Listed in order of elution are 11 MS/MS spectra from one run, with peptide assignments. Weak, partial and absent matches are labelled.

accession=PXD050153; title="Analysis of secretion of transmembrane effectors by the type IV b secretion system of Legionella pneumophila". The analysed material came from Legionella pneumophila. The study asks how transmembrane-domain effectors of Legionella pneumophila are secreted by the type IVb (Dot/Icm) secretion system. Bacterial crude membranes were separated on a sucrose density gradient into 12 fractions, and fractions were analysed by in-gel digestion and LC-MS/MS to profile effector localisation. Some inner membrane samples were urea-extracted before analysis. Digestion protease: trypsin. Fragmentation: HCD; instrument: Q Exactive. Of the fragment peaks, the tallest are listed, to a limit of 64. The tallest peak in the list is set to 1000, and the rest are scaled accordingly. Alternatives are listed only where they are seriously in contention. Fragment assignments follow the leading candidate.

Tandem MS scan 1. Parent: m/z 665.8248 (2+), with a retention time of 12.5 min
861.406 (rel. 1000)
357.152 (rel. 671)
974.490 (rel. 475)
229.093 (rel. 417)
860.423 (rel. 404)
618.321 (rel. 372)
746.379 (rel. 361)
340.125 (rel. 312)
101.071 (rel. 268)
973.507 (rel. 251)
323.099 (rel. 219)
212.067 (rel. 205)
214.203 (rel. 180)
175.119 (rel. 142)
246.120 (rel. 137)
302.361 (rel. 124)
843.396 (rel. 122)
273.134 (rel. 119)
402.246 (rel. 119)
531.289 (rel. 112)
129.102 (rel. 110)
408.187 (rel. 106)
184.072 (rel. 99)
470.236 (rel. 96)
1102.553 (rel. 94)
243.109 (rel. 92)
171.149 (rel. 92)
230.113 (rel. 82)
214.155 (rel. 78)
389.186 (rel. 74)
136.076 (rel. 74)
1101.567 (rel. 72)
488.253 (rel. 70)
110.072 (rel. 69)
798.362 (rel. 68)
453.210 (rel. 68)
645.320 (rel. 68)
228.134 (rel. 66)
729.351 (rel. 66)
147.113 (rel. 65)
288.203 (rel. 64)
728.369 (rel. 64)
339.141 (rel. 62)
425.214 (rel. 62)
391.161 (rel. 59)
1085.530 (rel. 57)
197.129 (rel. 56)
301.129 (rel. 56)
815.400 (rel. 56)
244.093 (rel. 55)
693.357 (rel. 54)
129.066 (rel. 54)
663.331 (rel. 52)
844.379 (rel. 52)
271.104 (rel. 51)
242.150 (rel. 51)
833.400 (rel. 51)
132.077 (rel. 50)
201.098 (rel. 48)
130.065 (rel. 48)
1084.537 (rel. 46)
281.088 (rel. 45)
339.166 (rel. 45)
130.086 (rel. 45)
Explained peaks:
Imm-Q 101.07
y1 175.12
a2 201.10
b2-17 212.07
internal-QI-28 214.16
internal-NL 228.13
b2 229.09
internal-QI 242.15
internal-NQ 243.11
internal-N(+0.98)Q 244.09
y2 288.20
b3-18 339.14
b3-17 340.13
b3 357.15
y3 402.25
b4-17 453.21
b4 470.24
y4 531.29
y5 618.32
y6-18 728.37
y6-17 729.35
y6 746.38
y7-18 843.40
y7-17 844.38
y7 861.41
y8 974.49
y9-18 1084.54
y9-17 1085.53
y9 1102.55
Top hit: NNQIN(+0.98)QSENLR
ID confidence: 98%
Modifications: deamidation on N5; Precursor mass error: +5.8 ppm

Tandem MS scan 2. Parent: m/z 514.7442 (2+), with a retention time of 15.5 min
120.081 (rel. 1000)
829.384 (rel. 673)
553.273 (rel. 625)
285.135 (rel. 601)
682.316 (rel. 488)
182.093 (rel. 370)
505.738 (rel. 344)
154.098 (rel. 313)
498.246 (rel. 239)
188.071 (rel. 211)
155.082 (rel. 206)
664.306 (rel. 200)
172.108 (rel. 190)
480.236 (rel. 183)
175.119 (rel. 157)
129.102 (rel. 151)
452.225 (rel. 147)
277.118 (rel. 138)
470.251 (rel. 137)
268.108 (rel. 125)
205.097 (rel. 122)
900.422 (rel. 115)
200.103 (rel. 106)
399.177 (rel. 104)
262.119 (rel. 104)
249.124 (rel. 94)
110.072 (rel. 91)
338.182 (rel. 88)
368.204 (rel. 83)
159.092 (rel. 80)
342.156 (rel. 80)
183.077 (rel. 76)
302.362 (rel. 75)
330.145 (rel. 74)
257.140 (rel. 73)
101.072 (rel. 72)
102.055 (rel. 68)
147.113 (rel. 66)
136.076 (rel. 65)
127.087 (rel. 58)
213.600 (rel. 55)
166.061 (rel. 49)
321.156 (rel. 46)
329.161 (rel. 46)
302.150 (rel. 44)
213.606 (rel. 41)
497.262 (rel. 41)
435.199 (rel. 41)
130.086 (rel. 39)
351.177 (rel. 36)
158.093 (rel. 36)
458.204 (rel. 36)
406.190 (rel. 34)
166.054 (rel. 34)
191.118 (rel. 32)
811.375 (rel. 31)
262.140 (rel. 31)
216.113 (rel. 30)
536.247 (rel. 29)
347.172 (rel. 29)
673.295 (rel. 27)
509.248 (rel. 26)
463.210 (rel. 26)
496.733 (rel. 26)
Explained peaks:
a1 101.07
Imm-E 102.06
Imm-F 120.08
Imm-Y 136.08
y1-17 158.09
a2 172.11
y1 175.12
b2-18 182.09
b2-17 183.08
b2 200.10
internal-FE-28 249.12
internal-FE 277.12
y2-17 321.16
b3-18 329.16
b3-17 330.15
y2 338.18
b3 347.17
y6-18^2 406.19
y3-17 435.20
y3 452.23
b4-18 458.20
precursor-18^2 505.74
y4-17 536.25
y4 553.27
y5-18 664.31
b6-18 673.30
y5 682.32
y6-18 811.38
y6 829.38
y7 900.42
Top hit: QAFETNYR
ID confidence: 99%
Modifications: none; Precursor mass error: +1.5 ppm

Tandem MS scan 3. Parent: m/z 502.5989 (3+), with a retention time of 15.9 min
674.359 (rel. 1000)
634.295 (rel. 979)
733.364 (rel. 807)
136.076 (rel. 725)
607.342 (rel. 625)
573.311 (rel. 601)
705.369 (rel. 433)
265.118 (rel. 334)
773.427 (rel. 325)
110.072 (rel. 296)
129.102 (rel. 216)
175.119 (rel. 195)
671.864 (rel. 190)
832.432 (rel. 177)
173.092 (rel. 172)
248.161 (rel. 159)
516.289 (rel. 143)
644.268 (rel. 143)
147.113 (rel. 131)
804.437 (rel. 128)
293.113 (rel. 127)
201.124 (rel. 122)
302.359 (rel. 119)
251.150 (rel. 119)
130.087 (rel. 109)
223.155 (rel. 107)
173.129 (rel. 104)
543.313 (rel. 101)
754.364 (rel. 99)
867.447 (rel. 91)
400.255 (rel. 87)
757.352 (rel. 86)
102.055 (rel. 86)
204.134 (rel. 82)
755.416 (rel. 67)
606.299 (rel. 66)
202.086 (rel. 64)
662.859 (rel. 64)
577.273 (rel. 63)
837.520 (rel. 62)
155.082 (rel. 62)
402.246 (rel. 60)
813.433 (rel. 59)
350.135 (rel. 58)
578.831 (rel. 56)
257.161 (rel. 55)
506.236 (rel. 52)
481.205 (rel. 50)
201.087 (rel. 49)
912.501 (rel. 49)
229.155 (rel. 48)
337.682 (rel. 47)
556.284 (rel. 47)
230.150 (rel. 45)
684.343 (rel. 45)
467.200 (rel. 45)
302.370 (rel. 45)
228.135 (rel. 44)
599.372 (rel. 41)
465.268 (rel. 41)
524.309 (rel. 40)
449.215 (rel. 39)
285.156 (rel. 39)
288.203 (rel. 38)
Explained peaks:
Imm-E 102.06
Imm-Y 136.08
internal-VT-28 173.13
y1 175.12
internal-VT 201.12
internal-NL 228.14
internal-YE-28 265.12
internal-GAGV 285.16
y2 288.20
internal-YE 293.11
y6^2 337.68
internal-YEG 350.14
y3 402.25
b3 449.22
b4 506.24
y4 516.29
y5-17 556.28
y5 573.31
b5 577.27
a6 606.30
b6 634.30
y6 674.36
a7 705.37
b7 733.36
y7-18 755.42
y7 773.43
a8 804.44
b8 832.43
Top hit: RYEGAGVVTGNNLR
ID confidence: 50%
Also possible: RYEGAGVVTGNNIR (50%)

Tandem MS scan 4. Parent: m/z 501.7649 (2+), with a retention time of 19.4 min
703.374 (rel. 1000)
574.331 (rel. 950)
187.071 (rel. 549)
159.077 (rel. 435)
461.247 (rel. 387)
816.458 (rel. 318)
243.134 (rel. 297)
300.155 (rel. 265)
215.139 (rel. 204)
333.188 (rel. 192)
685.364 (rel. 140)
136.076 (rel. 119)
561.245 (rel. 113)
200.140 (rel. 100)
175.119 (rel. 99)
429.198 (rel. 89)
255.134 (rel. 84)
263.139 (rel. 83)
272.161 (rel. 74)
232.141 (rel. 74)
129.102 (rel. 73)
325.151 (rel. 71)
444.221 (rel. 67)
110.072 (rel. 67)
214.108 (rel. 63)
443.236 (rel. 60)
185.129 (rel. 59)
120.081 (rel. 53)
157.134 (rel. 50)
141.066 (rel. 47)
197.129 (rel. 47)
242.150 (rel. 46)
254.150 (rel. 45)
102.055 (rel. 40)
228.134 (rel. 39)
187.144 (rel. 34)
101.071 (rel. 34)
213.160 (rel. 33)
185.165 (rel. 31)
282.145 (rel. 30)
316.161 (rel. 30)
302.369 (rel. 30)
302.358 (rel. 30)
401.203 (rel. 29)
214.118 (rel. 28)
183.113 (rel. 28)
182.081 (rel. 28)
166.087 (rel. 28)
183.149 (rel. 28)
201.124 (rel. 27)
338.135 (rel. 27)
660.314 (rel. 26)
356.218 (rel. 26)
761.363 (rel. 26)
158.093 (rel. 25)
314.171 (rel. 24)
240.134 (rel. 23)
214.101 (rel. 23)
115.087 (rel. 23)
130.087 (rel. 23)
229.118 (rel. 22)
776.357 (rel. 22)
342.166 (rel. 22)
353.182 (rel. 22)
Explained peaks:
Imm-Q 101.07
Imm-E 102.06
internal-AL-28 157.13
y1-17 158.09
a2 159.08
y1 175.12
internal-AL 185.13
b2 187.07
internal-LE-28 215.14
y2 232.14
internal-LQ 242.15
internal-LE 243.13
a3 272.16
b3-18 282.15
b3 300.16
internal-ALE 314.17
y3-17 316.16
y3 333.19
internal-LEL 356.22
a4 401.20
b4 429.20
y4-18 443.24
y4-17 444.22
y4 461.25
y5 574.33
y6-18 685.36
y6 703.37
y7 816.46
Top hit: DALELQTGR
ID confidence: 99%
Modifications: none; Precursor mass error: +1.1 ppm

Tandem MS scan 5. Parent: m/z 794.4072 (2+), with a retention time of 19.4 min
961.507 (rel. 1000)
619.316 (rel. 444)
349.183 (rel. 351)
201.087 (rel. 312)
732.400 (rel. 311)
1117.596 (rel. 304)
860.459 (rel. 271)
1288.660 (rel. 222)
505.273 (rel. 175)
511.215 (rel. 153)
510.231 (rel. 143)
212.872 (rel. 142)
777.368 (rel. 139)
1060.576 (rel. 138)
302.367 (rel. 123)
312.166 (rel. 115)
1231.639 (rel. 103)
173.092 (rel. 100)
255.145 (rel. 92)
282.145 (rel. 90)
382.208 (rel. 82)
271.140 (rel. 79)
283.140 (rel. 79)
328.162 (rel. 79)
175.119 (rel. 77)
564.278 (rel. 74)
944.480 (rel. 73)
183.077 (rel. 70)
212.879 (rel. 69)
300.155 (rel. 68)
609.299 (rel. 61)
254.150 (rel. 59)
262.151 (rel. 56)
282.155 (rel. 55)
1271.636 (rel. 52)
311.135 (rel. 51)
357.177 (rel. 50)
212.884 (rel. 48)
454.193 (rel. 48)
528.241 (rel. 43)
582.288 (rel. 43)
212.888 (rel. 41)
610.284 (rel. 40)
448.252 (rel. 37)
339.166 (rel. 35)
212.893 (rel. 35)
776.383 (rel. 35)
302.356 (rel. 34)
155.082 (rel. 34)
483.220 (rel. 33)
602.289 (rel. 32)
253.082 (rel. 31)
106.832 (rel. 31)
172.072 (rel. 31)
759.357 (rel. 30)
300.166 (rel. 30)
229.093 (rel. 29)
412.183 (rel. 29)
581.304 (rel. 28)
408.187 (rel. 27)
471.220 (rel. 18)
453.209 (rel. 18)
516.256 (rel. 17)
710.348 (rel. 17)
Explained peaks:
internal-GN 172.07
a2 173.09
y1 175.12
b2-18 183.08
b2 201.09
internal-GNG 229.09
y2 262.15
internal-VGN 271.14
b3-18 282.15
b3 300.16
internal-VGNG 328.16
b4-18 339.17
y3 349.18
b4 357.18
y4 448.25
b5-18 453.21
b5-17 454.19
b5 471.22
y5 505.27
b6-18 510.23
b6-17 511.22
b6 528.24
y6-17 602.29
b7-18 609.30
b7-17 610.28
y6 619.32
b8-18 710.35
y7 732.40
y8 860.46
y9-17 944.48
y9 961.51
y10 1060.58
y11 1117.60
y12 1231.64
y13-17 1271.64
y13 1288.66
Top hit: EAVGNGVTQINGVSSR
ID confidence: 99%
Modifications: none; Precursor mass error: -0.9 ppm

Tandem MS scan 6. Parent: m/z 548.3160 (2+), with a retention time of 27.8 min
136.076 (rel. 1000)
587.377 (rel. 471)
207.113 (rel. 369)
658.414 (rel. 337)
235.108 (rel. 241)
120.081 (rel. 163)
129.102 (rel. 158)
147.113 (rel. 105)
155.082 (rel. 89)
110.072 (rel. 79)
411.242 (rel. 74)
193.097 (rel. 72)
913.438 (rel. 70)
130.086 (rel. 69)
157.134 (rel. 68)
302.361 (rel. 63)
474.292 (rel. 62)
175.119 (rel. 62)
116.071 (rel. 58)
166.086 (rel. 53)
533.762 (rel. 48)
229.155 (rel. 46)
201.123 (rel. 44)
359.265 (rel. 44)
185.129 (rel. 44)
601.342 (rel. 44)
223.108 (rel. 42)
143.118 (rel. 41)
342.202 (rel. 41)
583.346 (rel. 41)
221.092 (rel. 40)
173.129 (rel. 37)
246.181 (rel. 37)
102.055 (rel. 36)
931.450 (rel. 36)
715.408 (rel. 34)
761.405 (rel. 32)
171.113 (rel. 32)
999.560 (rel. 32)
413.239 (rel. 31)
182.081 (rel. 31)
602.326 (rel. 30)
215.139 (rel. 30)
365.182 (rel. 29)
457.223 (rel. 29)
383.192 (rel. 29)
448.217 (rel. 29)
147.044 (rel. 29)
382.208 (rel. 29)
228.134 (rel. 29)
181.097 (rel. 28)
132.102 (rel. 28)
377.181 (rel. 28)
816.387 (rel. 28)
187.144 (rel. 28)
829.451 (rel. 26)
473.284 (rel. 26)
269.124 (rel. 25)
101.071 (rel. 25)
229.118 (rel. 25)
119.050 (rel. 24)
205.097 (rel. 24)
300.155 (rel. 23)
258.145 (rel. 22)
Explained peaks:
Imm-Q 101.07
b2 155.08
y1 175.12
b4-17 365.18
b4 382.21
y4 473.28
y5 601.34
Top hit: PGLNIQIANR
ID confidence: 60%

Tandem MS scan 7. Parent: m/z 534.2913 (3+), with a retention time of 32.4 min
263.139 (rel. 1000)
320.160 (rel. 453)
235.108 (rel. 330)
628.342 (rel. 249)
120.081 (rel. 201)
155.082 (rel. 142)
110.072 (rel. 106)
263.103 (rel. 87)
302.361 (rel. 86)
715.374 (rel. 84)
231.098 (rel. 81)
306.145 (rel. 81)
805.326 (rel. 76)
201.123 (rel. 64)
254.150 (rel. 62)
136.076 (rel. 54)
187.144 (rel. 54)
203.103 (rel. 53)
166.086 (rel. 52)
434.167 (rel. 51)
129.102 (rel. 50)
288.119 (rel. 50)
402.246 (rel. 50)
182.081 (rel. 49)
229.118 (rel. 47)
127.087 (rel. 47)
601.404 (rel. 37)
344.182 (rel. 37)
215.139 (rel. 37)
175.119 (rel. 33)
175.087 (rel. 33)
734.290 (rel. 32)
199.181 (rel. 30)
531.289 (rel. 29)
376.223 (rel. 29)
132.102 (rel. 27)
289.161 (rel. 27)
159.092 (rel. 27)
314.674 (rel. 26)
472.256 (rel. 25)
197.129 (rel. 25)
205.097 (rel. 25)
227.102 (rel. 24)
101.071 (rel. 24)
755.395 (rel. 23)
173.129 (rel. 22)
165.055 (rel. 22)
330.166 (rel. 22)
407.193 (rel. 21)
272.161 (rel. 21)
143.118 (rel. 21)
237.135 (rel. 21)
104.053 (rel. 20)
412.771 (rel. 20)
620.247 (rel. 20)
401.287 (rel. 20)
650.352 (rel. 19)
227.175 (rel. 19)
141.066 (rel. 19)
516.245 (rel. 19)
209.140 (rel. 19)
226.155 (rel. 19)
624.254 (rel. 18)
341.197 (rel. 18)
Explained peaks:
y1 175.12
a2 203.10
b2 231.10
y3 289.16
y6^2 314.67
b3 344.18
y4 402.25
y5 531.29
y6 628.34
y7 715.37
b7-18 755.40
Top hit: TELITTNISPEIGGR
ID confidence: 99%
Modifications: none; Precursor mass error: +3.3 ppm

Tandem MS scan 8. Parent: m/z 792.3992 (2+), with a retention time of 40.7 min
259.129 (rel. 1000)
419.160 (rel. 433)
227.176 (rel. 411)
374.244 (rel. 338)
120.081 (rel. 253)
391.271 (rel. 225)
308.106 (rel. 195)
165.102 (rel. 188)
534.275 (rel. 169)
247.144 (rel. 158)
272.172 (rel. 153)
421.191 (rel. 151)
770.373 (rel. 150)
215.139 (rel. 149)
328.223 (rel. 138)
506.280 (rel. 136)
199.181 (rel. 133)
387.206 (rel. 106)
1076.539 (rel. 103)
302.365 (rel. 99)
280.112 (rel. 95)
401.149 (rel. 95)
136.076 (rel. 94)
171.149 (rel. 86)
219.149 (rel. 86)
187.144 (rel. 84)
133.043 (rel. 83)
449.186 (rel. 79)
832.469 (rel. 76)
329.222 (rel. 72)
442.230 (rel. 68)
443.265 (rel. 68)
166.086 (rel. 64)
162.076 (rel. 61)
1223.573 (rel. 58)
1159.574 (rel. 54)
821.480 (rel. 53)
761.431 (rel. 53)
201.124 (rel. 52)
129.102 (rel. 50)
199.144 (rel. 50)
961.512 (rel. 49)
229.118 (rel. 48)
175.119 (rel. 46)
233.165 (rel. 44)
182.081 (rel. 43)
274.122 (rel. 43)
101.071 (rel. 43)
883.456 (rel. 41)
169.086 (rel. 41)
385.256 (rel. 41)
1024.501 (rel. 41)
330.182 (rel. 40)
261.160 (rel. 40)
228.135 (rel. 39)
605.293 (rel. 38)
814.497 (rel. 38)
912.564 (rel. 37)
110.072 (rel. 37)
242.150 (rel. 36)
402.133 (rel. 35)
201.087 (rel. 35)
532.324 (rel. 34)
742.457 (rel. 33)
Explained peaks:
Imm-Q 101.07
Imm-F 120.08
y1 175.12
a2 219.15
b2 247.14
y2 272.17
y3 385.26
b4-64 443.27
y4 532.32
y6 761.43
y7 832.47
y8 961.51
y9 1076.54
y10-64 1159.57
y10 1223.57
Top hit: VFIM(+15.99)DEATQFLPR at M+1
ID confidence: 90%
Modifications: oxidation on M4

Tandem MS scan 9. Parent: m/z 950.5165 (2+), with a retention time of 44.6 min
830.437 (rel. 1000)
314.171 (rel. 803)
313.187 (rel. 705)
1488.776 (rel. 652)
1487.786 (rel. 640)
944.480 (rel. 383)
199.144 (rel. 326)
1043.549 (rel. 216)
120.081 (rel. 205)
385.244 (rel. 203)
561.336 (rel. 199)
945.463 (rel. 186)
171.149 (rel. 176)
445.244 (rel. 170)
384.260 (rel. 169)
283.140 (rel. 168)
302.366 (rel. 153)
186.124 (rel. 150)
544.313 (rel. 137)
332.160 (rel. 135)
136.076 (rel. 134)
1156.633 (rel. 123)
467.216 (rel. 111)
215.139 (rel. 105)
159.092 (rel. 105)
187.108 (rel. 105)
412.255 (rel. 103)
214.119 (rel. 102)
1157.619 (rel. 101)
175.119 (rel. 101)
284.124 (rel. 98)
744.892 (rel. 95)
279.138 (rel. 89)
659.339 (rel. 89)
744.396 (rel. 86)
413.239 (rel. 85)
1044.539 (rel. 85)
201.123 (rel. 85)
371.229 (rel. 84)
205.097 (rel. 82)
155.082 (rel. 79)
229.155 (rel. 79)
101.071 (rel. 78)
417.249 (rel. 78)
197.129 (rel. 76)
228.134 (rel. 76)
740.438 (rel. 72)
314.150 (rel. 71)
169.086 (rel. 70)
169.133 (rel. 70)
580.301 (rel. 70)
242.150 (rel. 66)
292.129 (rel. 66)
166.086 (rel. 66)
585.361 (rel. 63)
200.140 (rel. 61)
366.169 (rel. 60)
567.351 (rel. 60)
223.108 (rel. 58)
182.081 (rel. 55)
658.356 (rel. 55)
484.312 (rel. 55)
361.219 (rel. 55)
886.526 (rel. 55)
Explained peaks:
Imm-F 120.08
internal-PG 155.08
internal-VP-28 169.13
a2 171.15
y1 175.12
internal-VN-28 186.12
internal-VS 187.11
internal-VP 197.13
b2 199.14
internal-TV 201.12
internal-VN 214.12
internal-PSF-18 314.15
b3 314.17
internal-PSF 332.16
y3 361.22
a4 385.24
b4 413.24
internal-PSFL 445.24
y5-17 544.31
y5 561.34
b6-17 580.30
y6-18 658.36
y6-17 659.34
b7 744.40
y8 830.44
y9 944.48
y10 1043.55
y11 1156.63
y14 1487.79
Top hit: VVN(+0.98)VPSFLVNPGDTVSVR
ID confidence: 75%
Also possible: VVNVPSFLVNPGDTVSVR at M+1 (5%)

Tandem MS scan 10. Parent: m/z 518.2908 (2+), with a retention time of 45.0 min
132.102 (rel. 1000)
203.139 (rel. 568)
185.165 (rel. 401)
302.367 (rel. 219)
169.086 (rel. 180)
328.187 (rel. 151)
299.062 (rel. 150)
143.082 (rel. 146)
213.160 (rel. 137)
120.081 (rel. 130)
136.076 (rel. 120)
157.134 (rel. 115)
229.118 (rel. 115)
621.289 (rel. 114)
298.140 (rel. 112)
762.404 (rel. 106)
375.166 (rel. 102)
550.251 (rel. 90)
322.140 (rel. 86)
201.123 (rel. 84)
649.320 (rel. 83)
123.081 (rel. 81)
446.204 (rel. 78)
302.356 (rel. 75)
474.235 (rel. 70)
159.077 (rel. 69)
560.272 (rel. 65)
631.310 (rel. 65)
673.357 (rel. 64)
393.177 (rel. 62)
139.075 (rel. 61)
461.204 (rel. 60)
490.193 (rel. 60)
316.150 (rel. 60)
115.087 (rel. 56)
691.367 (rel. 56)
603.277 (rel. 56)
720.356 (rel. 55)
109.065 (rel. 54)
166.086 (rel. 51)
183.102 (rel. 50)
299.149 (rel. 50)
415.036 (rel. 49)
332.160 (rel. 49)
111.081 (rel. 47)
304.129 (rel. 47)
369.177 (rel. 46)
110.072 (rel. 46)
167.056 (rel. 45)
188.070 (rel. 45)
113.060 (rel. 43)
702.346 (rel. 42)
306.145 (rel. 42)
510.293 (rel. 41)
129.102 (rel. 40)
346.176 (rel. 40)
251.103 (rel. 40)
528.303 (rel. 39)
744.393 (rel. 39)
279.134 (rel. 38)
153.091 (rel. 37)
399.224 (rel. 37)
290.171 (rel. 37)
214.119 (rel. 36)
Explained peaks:
internal-AA-28 115.09
y1 132.10
Imm-Y 136.08
internal-AA 143.08
a2 185.17
internal-LS 201.12
y2 203.14
b2 213.16
internal-AAA 214.12
internal-ID 229.12
internal-SY 251.10
internal-DLS-18 298.14
internal-SYA-18 304.13
internal-YAA 306.15
internal-DLS 316.15
internal-SYA 322.14
b3 328.19
internal-SYAA 393.18
b5-18 510.29
b5 528.30
b6-18 673.36
b6 691.37
b7-18 744.39
b7 762.40
Top hit: VIDLSYAAAL
ID confidence: 99%
Modifications: none; Precursor mass error: +2.2 ppm

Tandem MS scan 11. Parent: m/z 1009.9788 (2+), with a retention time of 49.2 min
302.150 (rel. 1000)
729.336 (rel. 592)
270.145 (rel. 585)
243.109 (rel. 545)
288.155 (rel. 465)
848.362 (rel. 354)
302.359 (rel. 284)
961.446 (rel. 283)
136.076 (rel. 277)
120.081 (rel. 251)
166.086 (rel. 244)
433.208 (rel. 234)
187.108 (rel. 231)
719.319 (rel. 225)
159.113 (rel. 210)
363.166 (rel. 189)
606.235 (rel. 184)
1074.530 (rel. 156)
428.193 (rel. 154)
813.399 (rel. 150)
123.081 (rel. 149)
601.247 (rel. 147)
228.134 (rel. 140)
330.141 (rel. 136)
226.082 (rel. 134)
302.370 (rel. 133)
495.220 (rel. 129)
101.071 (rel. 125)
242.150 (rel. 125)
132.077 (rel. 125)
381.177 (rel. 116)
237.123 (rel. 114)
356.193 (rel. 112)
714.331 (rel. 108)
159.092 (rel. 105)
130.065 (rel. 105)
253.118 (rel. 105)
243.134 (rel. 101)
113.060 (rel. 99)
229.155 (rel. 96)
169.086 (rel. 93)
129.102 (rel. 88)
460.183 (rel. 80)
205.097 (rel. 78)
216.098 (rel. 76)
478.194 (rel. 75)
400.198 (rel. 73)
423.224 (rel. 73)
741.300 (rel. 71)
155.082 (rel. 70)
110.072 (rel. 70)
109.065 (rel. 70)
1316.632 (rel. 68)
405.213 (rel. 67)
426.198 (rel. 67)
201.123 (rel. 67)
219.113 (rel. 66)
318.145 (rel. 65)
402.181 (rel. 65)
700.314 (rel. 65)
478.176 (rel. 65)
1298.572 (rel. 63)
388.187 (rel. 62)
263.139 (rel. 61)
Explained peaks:
Imm-Q 101.07
Imm-F 120.08
Imm-Y 136.08
a2 159.11
y1 166.09
b2 187.11
y2 253.12
b3-18 270.15
b3 288.16
internal-YPG 318.15
internal-NQS 330.14
internal-INQ 356.19
y3-18 363.17
y3 381.18
internal-C(+57.02)QI 402.18
b4-18 433.21
internal-PGYC(+57.02) 478.18
y4-17 478.19
y4 495.22
internal-PGYC(+57.02)Q 606.24
internal-PGYC(+57.02)QI 719.32
b11 1298.57
Top hit: SVTYPGYC(+57.02)QIEIINQSF
ID confidence: 90%
Modifications: carbamidomethylation on C8; Precursor mass error: -1.2 ppm